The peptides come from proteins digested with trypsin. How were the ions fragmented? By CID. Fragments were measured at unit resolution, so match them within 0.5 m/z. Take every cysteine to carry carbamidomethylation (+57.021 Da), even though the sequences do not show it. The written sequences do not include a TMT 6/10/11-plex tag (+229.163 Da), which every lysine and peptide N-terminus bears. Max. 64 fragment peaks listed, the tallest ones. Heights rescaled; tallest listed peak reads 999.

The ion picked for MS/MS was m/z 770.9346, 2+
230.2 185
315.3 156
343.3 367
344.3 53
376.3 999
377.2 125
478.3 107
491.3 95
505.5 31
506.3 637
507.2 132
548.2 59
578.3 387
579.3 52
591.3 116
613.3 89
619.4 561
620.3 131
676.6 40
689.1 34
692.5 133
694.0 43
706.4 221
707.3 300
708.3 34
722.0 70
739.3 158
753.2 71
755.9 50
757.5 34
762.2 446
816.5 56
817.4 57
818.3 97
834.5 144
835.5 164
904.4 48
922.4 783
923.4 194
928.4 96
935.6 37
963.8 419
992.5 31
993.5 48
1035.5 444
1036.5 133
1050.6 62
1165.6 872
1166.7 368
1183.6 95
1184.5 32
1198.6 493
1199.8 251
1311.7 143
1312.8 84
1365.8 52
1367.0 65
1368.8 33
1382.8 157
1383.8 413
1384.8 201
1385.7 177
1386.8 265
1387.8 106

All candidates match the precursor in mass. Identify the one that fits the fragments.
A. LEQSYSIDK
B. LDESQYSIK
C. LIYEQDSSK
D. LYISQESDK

LYISQESDK, listed as D. Matches (b and y ions) = 6 for A, 5 for B, 6 for C and 16 for D.

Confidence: 99%
Identified fragments: 315.3 -> a1; 343.3 -> b1; 376.3 -> y1; 377.2 -> y1 13C; 478.3 -> a2; 491.3 -> y2; 506.3 -> b2; 507.2 -> b2 13C; 578.3 -> y3; 579.3 -> y3 13C; 591.3 -> a3; 619.4 -> b3; 620.3 -> b3 13C; 706.4 -> b4; 707.3 -> y4; 708.3 -> y4 13C; 762.2 -> precursor-H2O²⁺; 816.5 -> b5-H2O; 818.3 -> y5-NH3; 834.5 -> b5; 835.5 -> y5; 904.4 -> y6-H2O; 922.4 -> y6; 923.4 -> y6 13C; 935.6 -> a6; 1035.5 -> y7; 1036.5 -> y7 13C; 1050.6 -> b7; 1165.6 -> b8; 1166.7 -> b8 13C; 1198.6 -> y8; 1199.8 -> y8 13C